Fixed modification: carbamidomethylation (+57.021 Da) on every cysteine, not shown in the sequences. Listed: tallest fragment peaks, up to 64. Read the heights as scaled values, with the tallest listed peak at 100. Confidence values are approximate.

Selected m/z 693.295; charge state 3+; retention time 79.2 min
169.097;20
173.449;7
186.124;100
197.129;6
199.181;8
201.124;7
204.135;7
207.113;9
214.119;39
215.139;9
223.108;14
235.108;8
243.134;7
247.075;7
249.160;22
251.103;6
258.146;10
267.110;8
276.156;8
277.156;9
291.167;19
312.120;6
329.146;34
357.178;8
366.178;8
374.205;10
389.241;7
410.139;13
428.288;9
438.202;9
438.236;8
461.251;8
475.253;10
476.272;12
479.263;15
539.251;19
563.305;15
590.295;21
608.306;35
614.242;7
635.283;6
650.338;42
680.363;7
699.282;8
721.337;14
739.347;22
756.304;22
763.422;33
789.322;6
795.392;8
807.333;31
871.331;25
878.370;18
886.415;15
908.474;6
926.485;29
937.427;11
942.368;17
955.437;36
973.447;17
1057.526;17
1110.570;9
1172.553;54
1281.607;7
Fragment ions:
* 204.135 = y2
* 291.167 = y3
* 438.202 = y4
* 539.251 = y5
* 699.282 = y6
* 756.304 = y7
* 871.331 = y8
* 942.368 = y9
* 243.134 = b2
* 479.263 = b4
* 608.306 = b5
* 739.347 = b6
* 886.415 = b7
* 973.447 = b8
* 186.124 = y2-H2O
* 374.205 = y4-CH4SO
* 475.253 = y5-CH4SO
* 635.283 = y6-CH4SO
* 807.333 = y8-CH4SO
* 878.370 = y9-CH4SO
* 461.251 = b4-H2O
* 590.295 = b5-H2O
* 721.337 = b6-H2O
* 955.437 = b8-H2O
* 215.139 = a2
* 366.178 = internal-VHE
Interpretation: EIVHEMFSYADGCTM(ox)SGK, probability 0.99
Molecular formula: C87H132N22O31S3; Matched intensity: 49%; Bond coverage: 14 of 17; Taxon: Fusobacterium nucleatum; Measured neutral mass: 2076.863 Da; Order not shown by the fragments: E1-I2, V3-H4, G17-K18
Looks chimeric with: NVDMYLSSSLEK, 2+, precursor 693.34. Ions: b2 214.119, y2 276.156, b3 329.146, y3 389.241, y4 476.272, y5 563.305, y6 650.338, y7 763.422, y8 926.485, y9 1057.526, y10 1172.553

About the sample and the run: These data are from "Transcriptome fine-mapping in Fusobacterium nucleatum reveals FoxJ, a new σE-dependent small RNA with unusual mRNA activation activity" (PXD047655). The sample was taken from Fusobacterium nucleatum subsp. nucleatum ATCC 23726. Experimental condition: strain: ATCC 23726; material: cells; genome: NZ_CP028109.1. enzyme=trypsin. The spectra come from Orbitrap Fusion, and fragmentation was by HCD.